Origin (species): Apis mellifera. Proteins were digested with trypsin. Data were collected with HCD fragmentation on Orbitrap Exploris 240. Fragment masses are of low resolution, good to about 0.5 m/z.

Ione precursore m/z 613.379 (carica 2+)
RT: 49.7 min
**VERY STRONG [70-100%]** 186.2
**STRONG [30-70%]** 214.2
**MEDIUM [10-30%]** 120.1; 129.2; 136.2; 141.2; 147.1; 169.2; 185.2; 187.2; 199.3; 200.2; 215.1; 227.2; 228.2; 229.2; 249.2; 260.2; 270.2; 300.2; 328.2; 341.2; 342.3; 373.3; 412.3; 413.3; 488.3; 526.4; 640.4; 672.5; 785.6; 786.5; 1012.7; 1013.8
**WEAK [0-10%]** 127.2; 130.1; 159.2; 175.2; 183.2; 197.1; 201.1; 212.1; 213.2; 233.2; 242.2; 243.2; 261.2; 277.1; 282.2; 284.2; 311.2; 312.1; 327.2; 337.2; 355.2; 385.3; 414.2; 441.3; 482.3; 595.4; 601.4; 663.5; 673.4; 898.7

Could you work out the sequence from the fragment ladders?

The precursor ion at m/z 613.379 carries charge 2+, so its neutral mass is 1224.743 Da.

y ladder from the C-terminus, baseline water + proton = 19.018:
y1 147.1: +128.1 = K/Q
y2 260.2: +113.1 = L/I
y3 373.3: +113.1 = L/I
y4 488.3: +115.0 = D
y5 601.4: +113.1 = L/I
y6 672.5: +71.1 = A
y7 785.6: +113.1 = L/I
y8 898.7: +113.1 = L/I
y9 1012.7: +114.0 = N
Last y ion to whole peptide (MH+): 213.1 = a gap that fits G + R, or N + V (order open)

From a start of one proton (1.007), the b ions read from the N-terminal end:
b2 214.2: +213.2 = a gap that fits G + R, or N + V (order open)
b3 328.2: +114.0 = N
b4 441.3: +113.1 = L/I

Partial sequence: [213.2]NLLALDLL(K/Q). Any L could be I.

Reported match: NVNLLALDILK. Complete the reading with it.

The gap of 213.2 is NV, calculated 213.111.
Total: 1224.744 Da calculated, 1224.743 Da from the precursor.

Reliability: almost certain
Annotation: 129.2 -> y1-H2O | 147.1 -> y1 | 186.2 -> a2 | 197.1 -> b2-NH3 | 214.2 -> b2 | 242.2 -> y2-H2O | 243.2 -> y2-NH3 | 260.2 -> y2 | 300.2 -> a3 | 311.2 -> b3-NH3 | 328.2 -> b3 | 355.2 -> y3-H2O | 373.3 -> y3 | 413.3 -> a4 | 441.3 -> b4 | 488.3 -> y4 | 601.4 -> y5 | 672.5 -> y6 | 673.4 -> y6 M+1 | 785.6 -> y7 | 786.5 -> y7 M+1 | 898.7 -> y8 | 1012.7 -> y9